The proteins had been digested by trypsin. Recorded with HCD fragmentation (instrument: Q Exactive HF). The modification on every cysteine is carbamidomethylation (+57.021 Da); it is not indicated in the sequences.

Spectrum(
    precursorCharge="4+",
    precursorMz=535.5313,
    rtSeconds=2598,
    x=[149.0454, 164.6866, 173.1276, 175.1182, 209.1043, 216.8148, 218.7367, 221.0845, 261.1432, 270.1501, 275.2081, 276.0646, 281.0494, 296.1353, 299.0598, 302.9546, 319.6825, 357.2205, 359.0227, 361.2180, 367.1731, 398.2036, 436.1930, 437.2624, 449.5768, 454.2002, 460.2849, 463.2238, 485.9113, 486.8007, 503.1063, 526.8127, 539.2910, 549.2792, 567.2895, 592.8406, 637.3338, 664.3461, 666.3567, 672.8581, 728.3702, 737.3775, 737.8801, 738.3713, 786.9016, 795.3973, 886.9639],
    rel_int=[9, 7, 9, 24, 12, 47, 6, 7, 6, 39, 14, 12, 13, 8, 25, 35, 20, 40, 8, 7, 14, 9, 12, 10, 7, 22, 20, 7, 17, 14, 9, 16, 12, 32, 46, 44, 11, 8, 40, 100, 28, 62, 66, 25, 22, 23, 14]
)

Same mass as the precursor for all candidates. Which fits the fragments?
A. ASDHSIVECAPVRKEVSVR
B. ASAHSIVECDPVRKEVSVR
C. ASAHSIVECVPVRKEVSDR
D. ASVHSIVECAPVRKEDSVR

ASAHSIVECDPVRKEVSVR (B). b and y ions matched in the spectrum: 6 for A, 18 for B, 13 for C and 2 for D.

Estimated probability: 0.99
Interpreted peaks: [(175.1182, "y1"), (361.2180, "y3"), (460.2849, "y4"), (437.2624, "y7²⁺"), (486.8007, "y8²⁺"), (357.2205, "y9³⁺"), (592.8406, "y10²⁺"), (672.8581, "y11²⁺"), (737.3775, "y12²⁺"), (786.9016, "y13²⁺"), (886.9639, "y15²⁺"), (637.3338, "y16³⁺"), (367.1731, "b4"), (454.2002, "b5"), (567.2895, "b6"), (666.3567, "b7"), (795.3973, "b8"), (398.2036, "b8²⁺"), (526.8127, "y9-NH3²⁺"), (664.3461, "y11-NH3²⁺"), (728.3702, "y12-H2O²⁺"), (436.1930, "b5-H2O"), (549.2792, "b6-H2O"), (539.2910, "a6"), (209.1043, "int. AH"), (276.0646, "int. CD"), (296.1353, "int. SAH"), (737.8801, "y12²⁺ M+1")]